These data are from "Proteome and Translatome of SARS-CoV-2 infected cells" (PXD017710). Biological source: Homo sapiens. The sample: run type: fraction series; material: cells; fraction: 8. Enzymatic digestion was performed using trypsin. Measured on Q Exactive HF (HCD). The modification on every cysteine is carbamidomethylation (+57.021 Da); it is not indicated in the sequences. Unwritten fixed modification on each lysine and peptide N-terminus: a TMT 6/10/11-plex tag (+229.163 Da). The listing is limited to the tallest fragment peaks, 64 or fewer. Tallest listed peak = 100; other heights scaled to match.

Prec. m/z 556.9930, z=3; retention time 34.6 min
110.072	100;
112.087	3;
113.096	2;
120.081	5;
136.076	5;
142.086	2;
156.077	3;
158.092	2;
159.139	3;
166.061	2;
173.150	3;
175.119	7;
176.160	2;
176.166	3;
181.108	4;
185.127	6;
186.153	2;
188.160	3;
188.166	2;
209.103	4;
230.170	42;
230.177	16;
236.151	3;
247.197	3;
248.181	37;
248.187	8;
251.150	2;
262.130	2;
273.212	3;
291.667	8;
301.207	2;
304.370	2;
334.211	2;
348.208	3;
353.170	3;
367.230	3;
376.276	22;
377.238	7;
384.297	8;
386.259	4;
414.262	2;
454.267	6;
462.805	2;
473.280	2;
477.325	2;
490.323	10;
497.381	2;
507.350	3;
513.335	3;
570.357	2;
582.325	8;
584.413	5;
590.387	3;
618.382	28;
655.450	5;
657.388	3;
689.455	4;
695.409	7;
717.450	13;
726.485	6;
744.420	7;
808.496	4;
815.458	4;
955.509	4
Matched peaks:
110.072: Imm-H
120.081: Imm-F
181.108: internal-HA-CO
209.103: internal-HA
230.170: tag ion
376.276: y1
377.238: b1
454.267: b6-H2O 2+
490.323: b2
513.335: y2
570.357: y3
590.387: a3
618.382: b3
657.388: y4
689.455: a4
717.450: b4
744.420: y5
815.458: y6
Peptide: FLQVHASSGHK
Est. probability: 99%
Theoretical neutral mass: 1667.9513 Da; Explained intensity: 56%; Bond coverage: 10 of 10; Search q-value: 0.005